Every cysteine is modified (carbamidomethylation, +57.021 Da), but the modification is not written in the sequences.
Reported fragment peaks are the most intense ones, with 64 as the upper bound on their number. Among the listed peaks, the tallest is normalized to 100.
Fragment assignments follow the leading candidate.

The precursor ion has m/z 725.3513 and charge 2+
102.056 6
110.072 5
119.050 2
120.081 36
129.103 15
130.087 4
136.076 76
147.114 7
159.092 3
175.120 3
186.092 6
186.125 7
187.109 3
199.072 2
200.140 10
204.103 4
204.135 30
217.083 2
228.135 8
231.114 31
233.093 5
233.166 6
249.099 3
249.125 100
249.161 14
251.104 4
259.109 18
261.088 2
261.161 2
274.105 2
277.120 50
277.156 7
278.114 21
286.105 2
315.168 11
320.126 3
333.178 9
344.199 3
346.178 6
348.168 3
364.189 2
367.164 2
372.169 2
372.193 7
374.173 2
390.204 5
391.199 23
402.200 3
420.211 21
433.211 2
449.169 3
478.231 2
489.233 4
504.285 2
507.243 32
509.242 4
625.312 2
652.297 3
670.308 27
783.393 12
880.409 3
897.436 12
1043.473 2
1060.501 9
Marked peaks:
  147.114 y1
  204.135 y2
  333.178 y3
  420.211 y4
  507.243 y5
  670.308 y6
  783.393 y7
  897.436 y8
  1060.501 y9
  277.120 b2
  390.204 b3
  129.103 y1-H2O
  130.087 y1-NH3
  186.125 y2-H2O
  187.109 y2-NH3
  315.168 y3-H2O
  402.200 y4-H2O
  489.233 y5-H2O
  652.297 y6-H2O
  880.409 y8-NH3
  1043.473 y9-NH3
  259.109 b2-H2O
  372.193 b3-H2O
  102.056 a1
  249.125 a2
  199.072 internal-SE-H2O
  200.140 internal-NL-CO
  217.083 internal-SE
  228.135 internal-NL
  233.093 internal-YS-H2O
  233.166 internal-FL-CO
  249.161 internal-LY-CO
  251.104 internal-YS
  261.161 internal-FL
  274.105 internal-SEG
  277.156 internal-LY
  278.114 internal-YN
  346.178 internal-LYS-H2O
  364.189 internal-LYS
  391.199 internal-LYN
  478.231 internal-NLYS
  504.285 internal-LYNL
  120.081 imm. F
  136.076 imm. Y
Assignment: EFLYNLYSSEGK
Estimated confidence: high
Error: +3.9 ppm | Protein match: ATP-dependent 6-phosphofructokinase, liver type (PFKL, P17858) | Residues the ladder does not order: E1-F2

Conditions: Organism(s): Homo sapiens. Conditions of this sample: clinical group: histologically normal; time: adult; material: B cells; extract: basic reversed-phase peptide fractionation; method: basic reversed-phase fractionation, LTQ Orbitrap Velos; fraction: 21. Fragmentation by HCD.